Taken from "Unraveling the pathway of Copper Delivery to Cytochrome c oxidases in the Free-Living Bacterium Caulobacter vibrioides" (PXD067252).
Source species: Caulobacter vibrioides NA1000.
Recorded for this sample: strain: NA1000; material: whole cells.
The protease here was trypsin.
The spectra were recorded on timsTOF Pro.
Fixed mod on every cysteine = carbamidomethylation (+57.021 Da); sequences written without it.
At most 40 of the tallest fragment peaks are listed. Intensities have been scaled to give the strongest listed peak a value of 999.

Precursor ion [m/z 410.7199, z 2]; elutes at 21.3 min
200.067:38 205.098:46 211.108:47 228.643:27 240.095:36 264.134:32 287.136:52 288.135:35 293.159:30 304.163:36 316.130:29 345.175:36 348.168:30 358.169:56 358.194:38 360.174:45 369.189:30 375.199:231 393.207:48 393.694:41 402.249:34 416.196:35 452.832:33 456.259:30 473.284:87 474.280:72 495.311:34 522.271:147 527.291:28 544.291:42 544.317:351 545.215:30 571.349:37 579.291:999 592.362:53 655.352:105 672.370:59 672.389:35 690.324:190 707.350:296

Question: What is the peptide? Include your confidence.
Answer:
1) LQGFAER [99%]

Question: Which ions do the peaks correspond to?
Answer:
205.098,internal GF
287.136,y2-NH3
304.163,y2
345.175,y6-H2O++
358.169,y3-NH3
375.199,y3
522.271,y4
579.291,y5
690.324,y6-NH3
707.350,y6

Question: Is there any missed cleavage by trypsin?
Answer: No missed sites.